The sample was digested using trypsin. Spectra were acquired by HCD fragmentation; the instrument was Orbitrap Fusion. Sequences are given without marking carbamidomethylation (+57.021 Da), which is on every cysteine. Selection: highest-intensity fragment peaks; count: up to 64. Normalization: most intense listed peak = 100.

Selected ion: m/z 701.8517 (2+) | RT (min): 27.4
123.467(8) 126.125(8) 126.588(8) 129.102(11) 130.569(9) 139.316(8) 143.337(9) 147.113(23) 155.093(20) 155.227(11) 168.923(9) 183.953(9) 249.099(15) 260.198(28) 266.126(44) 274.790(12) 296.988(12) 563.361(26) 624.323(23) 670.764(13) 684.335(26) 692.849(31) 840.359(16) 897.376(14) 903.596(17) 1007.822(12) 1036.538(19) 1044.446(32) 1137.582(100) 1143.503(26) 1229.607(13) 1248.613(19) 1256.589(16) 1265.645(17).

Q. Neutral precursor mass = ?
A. A neutral mass of 1401.689 Da follows from (m/z − 1.00728) × 2.

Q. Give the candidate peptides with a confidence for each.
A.
#1 HQTGDSVDGFVLK, probability 99%

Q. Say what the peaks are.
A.
  1137.582 y11
  266.126 b2
  1044.446 b10
  692.849 precursor-H2O++
  260.198 y2
  563.361 y5
  1143.503 b11
  624.323 y12-H2O++
  147.113 y1
  1036.538 y10
  1248.613 y12-NH3
  1265.645 y12
  1256.589 b12
  840.359 b8
  249.099 b2-NH3
  897.376 b9
  129.102 y1-H2O

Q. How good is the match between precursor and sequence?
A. Calculated m/z 701.8517 implies an error of 0.0 ppm.